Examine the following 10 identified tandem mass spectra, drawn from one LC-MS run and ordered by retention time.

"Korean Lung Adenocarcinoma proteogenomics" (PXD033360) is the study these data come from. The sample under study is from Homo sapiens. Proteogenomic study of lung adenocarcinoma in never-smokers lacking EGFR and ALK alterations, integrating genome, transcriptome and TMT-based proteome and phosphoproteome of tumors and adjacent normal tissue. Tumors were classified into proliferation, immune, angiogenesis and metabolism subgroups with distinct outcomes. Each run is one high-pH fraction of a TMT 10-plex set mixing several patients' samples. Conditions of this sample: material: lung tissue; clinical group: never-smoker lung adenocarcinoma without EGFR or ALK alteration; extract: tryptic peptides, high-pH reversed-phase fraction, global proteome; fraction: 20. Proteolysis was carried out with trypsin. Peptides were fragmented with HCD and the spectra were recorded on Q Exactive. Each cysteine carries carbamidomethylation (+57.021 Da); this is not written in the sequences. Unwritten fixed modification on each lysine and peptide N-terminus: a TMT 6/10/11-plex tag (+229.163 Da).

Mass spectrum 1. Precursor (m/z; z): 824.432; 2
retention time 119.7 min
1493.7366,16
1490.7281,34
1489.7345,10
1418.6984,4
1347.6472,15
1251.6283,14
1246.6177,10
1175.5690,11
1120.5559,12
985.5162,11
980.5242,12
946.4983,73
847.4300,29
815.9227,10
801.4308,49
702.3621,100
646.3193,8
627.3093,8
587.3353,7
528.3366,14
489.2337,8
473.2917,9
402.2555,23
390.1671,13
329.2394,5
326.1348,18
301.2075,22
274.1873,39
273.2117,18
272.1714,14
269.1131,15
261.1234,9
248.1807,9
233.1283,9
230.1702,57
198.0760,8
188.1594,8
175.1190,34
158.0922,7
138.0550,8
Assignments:
ion	m/z
y(1) +R	175.12
y(2) +V	274.19
y(7)	847.43
y(8) +V	946.50
y(10) +ND	1175.57
y(11) +A	1246.62
y(12) +T	1347.65
b(1) +A	301.21
b(2) +T	402.26
b(3) +A	473.29
b(4) +N	587.34
b(5) +D	702.36
b(6) +V	801.43
b(8) +PS	985.52
y(1)-NH3	158.09
y(5)-NH3	646.32
a(1)	273.21
precursor-NH3²⁺	815.92
internal PY-CO	233.13
internal PY	261.12
internal PYE	390.17
internal PYEV	489.23
intact tag	230.17
Assignment: ATANDVPSPYEVR, 99%
Formula: C69[13C]4H115N18[15N]O24 | Theoretical neutral mass: 1646.8467 Da | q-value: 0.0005 | From protein: Protein disulfide-isomerase A3 (PDIA3, P30101) | Species: Homo sapiens | Termini: one end was not made by the enzyme

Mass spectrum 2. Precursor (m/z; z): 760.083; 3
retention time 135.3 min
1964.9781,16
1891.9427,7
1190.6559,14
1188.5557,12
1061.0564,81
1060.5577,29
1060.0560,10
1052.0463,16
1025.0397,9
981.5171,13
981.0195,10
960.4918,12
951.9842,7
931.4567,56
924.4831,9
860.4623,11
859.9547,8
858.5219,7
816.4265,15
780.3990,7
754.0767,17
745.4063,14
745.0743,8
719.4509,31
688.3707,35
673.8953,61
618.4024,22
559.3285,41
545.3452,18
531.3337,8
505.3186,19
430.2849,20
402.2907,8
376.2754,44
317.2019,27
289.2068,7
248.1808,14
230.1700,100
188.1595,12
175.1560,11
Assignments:
ion	m/z
y(1) +K	376.28
y(2) +E	505.32
y(3) +L	618.40
y(4) +T	719.45
y(7)²⁺ +TLR	545.35
y(9)²⁺ +QE	673.90
y(12)²⁺ +EQD	859.95
y(13)²⁺ +E	924.48
y(14)²⁺ +L	981.02
b(1) +S	317.20
b(2) +L	430.28
b(3) +E	559.33
b(4) +E	688.37
b(5) +Q	816.43
b(6) +D	931.46
b(8) +QE	1188.56
y(5)-NH3	858.52
a(1)	289.21
a(2)	402.29
a(3)	531.33
precursor-NH3³⁺	754.08
intact tag	230.17
y(12)²⁺+i	860.46
y(14)²⁺+i	981.52
Assignment: SLEEQDQETLRTLEK via the M+1 peak, 99%
Formula: C91[13C]8H167N23[15N]2O35 | Theoretical neutral mass: 2276.2266 Da | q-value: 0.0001 | From protein: Nestin (NES, P48681) | Species: Homo sapiens

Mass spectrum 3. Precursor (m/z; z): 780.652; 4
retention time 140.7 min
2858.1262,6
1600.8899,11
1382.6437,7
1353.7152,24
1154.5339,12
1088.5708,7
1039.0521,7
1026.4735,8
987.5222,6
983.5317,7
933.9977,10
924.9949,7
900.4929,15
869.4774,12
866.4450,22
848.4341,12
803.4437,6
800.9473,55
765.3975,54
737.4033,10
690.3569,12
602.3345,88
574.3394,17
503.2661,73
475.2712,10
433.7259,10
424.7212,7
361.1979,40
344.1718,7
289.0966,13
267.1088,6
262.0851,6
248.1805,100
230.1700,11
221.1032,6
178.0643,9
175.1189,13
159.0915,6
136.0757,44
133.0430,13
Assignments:
ion	m/z
y(1) +R	175.12
b(3) +SGE	503.27
b(4) +V	602.33
b(5) +Y	765.40
b(6) +T	866.45
b(7) +C	1026.47
b(8) +Q	1154.53
b(10) +VE	1382.64
b(6)-H2O	848.43
a(3)	475.27
a(4)	574.34
a(5)	737.40
internal TC	262.09
internal EH	267.11
internal CQ	289.10
immonium C(cam)	133.04
immonium Y	136.08
immonium W	159.09
intact tag	230.17
Assignment: SGEVYTCQVEHPSVTSPLTVEWRAR via the M+2 peak, 90%
Formula: C133[13C]4H214N37[15N]O43S | Theoretical neutral mass: 3116.5552 Da | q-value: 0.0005 | From protein: HLA class II histocompatibility antigen, DRB1 beta chain (HLA-DRB1, P01911) | Species: Homo sapiens

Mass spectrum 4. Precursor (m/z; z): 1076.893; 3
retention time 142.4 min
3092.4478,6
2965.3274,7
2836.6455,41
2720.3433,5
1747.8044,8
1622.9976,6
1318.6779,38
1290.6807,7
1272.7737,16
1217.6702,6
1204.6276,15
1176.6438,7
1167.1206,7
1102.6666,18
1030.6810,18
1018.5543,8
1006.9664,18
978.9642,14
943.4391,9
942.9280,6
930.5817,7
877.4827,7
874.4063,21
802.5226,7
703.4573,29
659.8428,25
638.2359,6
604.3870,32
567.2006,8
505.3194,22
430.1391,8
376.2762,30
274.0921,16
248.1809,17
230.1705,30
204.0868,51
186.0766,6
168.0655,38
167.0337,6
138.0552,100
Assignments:
ion	m/z
y(1) +K	376.28
y(2) +E	505.32
y(3) +V	604.39
y(4) +V	703.46
y(5) +V	802.52
y(6) +Q	930.58
y(8) +AT	1102.67
y(10) +GI	1272.77
b(7)	1018.55
b(8) +W	1204.63
b(9) +N	1318.68
b(9)²⁺	659.84
b(13)	1747.80
b(13)²⁺	874.41
b(16)²⁺ +HAG	1006.97
a(8)	1176.64
a(9)	1290.68
internal PGCD	430.14
internal PGCDH	567.20
internal PGCDHA	638.24
intact tag	230.17
Assignment: MRGETTLWNPGCDHAGIATQVVVEK via the M+1 peak, 99%
Formula: C134[13C]8H229N37[15N]2O42S2 | Theoretical neutral mass: 3226.6633 Da | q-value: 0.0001 | From protein: Valine--tRNA ligase (VARS1, P26640) | Species: Homo sapiens

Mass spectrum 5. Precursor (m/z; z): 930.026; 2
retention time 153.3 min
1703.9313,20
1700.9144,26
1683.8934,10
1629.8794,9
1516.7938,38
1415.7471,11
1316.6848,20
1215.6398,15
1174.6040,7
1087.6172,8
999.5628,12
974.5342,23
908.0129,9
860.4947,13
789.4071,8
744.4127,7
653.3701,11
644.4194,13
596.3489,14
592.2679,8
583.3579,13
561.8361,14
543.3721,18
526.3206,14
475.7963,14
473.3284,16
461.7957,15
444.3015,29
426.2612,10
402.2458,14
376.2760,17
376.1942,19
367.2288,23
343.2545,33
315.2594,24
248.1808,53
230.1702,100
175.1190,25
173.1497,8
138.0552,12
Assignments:
ion	m/z
y(1) +R	175.12
y(3) +NL	402.25
y(8)	999.56
y(10) +SQ[Deamidated]	1215.64
y(11) +T	1316.68
y(12) +V	1415.75
y(13) +T	1516.79
b(1) +L	343.25
b(2) +T	444.30
b(3) +V	543.37
b(4) +T	644.42
b(6) +SQ[Deamidated]	860.49
b(7) +N	974.53
b(8) +L	1087.62
a(1)	315.26
intact tag	230.17
Assignment: LTVTSQ[Deamidated]NLQLENLR, 98%
Formula: C77[13C]4H140N21[15N]O27 | Theoretical neutral mass: 1858.0363 Da | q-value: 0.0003 | From protein: HLA class II histocompatibility antigen gamma chain (CD74, P04233) | Species: Homo sapiens

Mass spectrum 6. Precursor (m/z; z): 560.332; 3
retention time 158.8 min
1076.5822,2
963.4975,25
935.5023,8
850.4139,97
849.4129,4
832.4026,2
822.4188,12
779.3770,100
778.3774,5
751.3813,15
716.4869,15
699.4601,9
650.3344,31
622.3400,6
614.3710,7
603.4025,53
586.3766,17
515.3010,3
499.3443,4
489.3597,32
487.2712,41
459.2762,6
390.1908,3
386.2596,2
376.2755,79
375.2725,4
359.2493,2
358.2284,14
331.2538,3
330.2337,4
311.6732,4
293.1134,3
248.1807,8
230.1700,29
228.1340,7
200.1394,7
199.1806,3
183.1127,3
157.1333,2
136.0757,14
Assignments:
ion	m/z
y(1) +K	376.28
y(2) +I	489.36
y(3) +N	603.40
y(4) +L	716.49
b(1) +Q	358.23
b(2) +E	487.27
b(3) +Y	650.33
b(4) +E	779.38
b(5) +A	850.41
b(6) +L	963.50
b(7) +L	1076.58
y(1)-NH3	359.25
y(3)-NH3	586.38
y(4)-NH3	699.46
b(5)-H2O	832.40
a(1)	330.23
a(2)	459.28
a(3)	622.34
a(4)	751.38
a(5)	822.42
a(6)	935.50
internal LN-CO	200.14
internal LN	228.13
internal EY	293.11
immonium Y	136.08
intact tag	230.17
Assignment: QEYEALLNIK, 99%
Formula: C71[13C]8H129N15[15N]2O22 | Theoretical neutral mass: 1677.9707 Da | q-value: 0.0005 | From protein: Keratin, type I cytoskeletal 18 (KRT18, P05783) | Species: Homo sapiens | Termini: one end was not made by the enzyme

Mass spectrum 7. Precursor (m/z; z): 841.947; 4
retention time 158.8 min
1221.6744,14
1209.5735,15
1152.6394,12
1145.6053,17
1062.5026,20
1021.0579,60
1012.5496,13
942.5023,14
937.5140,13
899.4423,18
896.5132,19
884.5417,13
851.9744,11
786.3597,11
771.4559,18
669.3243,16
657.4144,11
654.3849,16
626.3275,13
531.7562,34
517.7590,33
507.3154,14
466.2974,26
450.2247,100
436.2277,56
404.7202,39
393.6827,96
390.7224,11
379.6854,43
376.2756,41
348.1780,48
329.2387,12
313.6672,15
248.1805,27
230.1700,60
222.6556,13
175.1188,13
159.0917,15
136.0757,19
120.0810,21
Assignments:
ion	m/z
y(1) +K	376.28
y(2) +M	507.32
y(3) +F	654.38
y(5) +IE	896.51
y(8) +PLD	1221.67
y(16)²⁺	1021.06
b(1) +V	329.24
b(2) +H	466.30
b(3) +C	626.33
b(3)²⁺	313.67
b(4) +C	786.36
b(4)²⁺	393.68
b(5) +L	899.44
b(5)²⁺	450.22
b(6) +Y	1062.50
b(6)²⁺	531.76
b(7) +F	1209.57
y(16)-NH3²⁺	1012.55
immonium F	120.08
immonium Y	136.08
intact tag	230.17
Assignment: VHCCLYFIPATGHSLRPLDIEFMK via the M+2 peak, 99%
Formula: C148[13C]8H242N36[15N]2O38S3 | Theoretical neutral mass: 3361.7543 Da | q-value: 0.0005 | From protein: Septin-9 (SEPTIN9, Q9UHD8) | Species: Homo sapiens

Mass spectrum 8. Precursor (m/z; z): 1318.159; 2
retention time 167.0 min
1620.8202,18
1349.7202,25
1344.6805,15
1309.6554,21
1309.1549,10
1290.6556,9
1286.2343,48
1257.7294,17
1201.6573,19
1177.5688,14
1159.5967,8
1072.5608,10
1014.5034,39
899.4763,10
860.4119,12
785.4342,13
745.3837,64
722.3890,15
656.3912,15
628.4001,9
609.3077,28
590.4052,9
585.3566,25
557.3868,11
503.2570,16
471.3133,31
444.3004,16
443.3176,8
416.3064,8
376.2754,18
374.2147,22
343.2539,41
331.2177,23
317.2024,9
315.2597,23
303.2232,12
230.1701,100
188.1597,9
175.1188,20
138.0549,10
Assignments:
ion	m/z
y(1) +R	175.12
y(3) +AQ	374.21
y(4) +E	503.26
y(6) +IE	745.38
y(7) +D	860.41
y(9) +LV	1072.56
y(10) +S	1159.60
y(12) +NA	1344.68
y(14) +YI	1620.82
b(1) +L	343.25
b(2) +Q	471.31
b(3) +N	585.36
b(4) +A	656.39
b(5) +E	785.43
b(6) +N	899.48
b(7) +D	1014.50
b(8) +Y	1177.57
b(9) +I	1290.66
a(1)	315.26
a(2)	443.32
a(4)	628.40
precursor-NH3²⁺	1309.15
intact tag	230.17
precursor-NH3²⁺+i	1309.66
Assignment: LQNAENDYINASLVDIEEAQR via the M+1 peak, 99%
Formula: C109[13C]4H181N30[15N]O41 | Theoretical neutral mass: 2633.3136 Da | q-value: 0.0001 | From protein: Tyrosine-protein phosphatase non-receptor type 2 (PTPN2, P17706) | Species: Homo sapiens

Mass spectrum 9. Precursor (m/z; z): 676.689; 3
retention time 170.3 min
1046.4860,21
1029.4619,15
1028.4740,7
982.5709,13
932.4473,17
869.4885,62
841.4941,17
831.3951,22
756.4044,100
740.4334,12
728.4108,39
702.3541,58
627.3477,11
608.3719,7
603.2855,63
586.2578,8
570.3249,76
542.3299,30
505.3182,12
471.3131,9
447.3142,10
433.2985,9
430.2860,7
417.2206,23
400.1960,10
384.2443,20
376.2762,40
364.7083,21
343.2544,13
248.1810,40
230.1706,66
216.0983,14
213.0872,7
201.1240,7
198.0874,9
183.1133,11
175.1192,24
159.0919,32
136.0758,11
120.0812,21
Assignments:
ion	m/z
y(1) +R	175.12
y(3) +NQ	417.22
y(5) +GE	603.29
y(6) +V	702.35
y(7) +E	831.40
y(8) +T	932.45
y(9) +N	1046.49
b(2) +PG	384.24
b(3) +W	570.32
b(4) +W	756.40
b(5) +L	869.49
b(6) +L	982.57
y(3)-NH3	400.20
y(5)-NH3	586.26
y(9)-H2O	1028.47
y(9)-NH3	1029.46
a(3)	542.33
a(4)	728.41
a(5)	841.49
internal NT-H2O	198.09
internal NT	216.10
immonium W	159.09
intact tag	230.17
Assignment: PGWWLLNTEVGENQR, 99%
Formula: C89[13C]4H139N24[15N]O26 | Theoretical neutral mass: 2027.0428 Da | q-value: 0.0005 | From protein: Coagulation factor V (F5, P12259) | Species: Homo sapiens

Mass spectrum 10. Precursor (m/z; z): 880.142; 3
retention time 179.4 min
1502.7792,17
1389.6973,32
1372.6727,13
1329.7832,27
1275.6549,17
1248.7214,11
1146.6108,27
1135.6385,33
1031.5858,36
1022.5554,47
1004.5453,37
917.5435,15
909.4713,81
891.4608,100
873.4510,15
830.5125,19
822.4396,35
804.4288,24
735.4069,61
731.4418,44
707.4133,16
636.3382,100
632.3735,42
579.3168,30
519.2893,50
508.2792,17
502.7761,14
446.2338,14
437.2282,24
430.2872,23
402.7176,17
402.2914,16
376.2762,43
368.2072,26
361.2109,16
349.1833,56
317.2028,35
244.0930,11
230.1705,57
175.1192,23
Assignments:
ion	m/z
y(1) +R	175.12
y(3) +SS	349.18
y(5) +GI	519.29
y(6) +L	632.37
y(7) +V	731.44
y(8) +V	830.51
y(9) +S	917.54
y(10) +N	1031.59
y(11) +D	1146.61
y(12) +E	1275.65
y(13) +N	1389.70
y(14) +L	1502.78
b(1) +M	361.21
b(2) +F	508.28
b(3) +A	579.32
b(4) +G	636.34
b(5) +V	735.41
b(6) +S	822.44
b(7) +S	909.47
b(8) +I	1022.56
b(9) +I	1135.64
b(10) +L	1248.72
y(13)-NH3	1372.67
b(6)-H2O	804.43
b(7)-H2O	891.46
b(8)-H2O	1004.55
a(5)	707.41
internal NE	244.09
intact tag	230.17
Assignment: MFAGVSSIILNEDNSVVLGISSR via the M+1 peak, 99%
Formula: C112[13C]4H194N29[15N]O37S | Theoretical neutral mass: 2636.4046 Da | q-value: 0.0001 | From protein: Cytoplasmic dynein 1 heavy chain 1 (DYNC1H1, Q14204) | Species: Homo sapiens